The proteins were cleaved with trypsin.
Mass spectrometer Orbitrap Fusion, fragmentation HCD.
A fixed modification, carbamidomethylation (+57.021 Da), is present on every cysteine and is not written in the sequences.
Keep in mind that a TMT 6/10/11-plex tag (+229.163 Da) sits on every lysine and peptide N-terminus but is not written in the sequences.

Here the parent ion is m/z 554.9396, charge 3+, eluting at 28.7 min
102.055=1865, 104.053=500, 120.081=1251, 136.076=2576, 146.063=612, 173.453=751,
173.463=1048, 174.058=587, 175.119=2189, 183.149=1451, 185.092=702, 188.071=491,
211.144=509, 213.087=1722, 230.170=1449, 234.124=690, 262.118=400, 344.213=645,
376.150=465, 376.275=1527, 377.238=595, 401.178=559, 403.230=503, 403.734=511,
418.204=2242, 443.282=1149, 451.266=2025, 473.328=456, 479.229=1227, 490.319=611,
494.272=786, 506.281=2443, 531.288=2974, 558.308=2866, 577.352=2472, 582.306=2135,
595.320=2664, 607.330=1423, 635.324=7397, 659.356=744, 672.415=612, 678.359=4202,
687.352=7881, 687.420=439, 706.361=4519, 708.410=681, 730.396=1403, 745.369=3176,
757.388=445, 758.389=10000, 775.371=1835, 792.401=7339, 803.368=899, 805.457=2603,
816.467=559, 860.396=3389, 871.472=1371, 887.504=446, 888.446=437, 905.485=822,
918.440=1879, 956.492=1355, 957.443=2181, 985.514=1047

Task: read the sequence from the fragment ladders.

Since the precursor at m/z 554.9396 has charge 3+, its neutral mass is 1661.797 Da.

y ions, from the C-terminus, starting at water plus a proton (19.018):
y1 175.119: +156.101 = R
y3 451.266: +276.147 = perhaps L/I + Y (order unknown)
y4 582.306: +131.040 = M
y5 745.369: +163.063 = Y
y6 860.396: +115.027 = D
y7 957.443: +97.047 = P
Whole peptide (MH+) minus the last y ion: 705.36 = unidentified residues

Starting from a proton (1.007), the b series reads from the N-terminus:
b1 377.238: +376.231 = F with the terminal +229.16
b2 506.281: +129.043 = E
b3 635.324: +129.043 = E
b4 706.361: +71.037 = A
b6 918.440: +212.079 = perhaps D + P (order unknown)

Combined: FEEAPDYM[gap 276.147]R. These steps give only the mass of each gap.

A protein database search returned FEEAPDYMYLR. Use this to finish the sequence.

The gap of 276.147 is YL, calculated 276.147.
Peptide mass: 1661.796 Da (calculated).

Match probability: 0.99
Ions assigned:
102.055	E immonium
104.053	M immonium
120.081	F immonium
136.076	Y immonium
175.119	y1
230.170	intact tag
376.150	internal PDY
377.238	b1
451.266	y3
479.229	y7^2
506.281	b2
582.306	y4
607.330	a3
635.324	b3
706.361	b4
745.369	y5
860.396	y6
918.440	b6
957.443	y7
Likely also present: NVDEAINFINER (3+), giving y3 418.204, b2 443.282, y4 531.288, b3 558.308, y5 678.359, b4 687.352, b5 758.389, y6 792.401, b6 871.472, y7 905.485, b7 985.514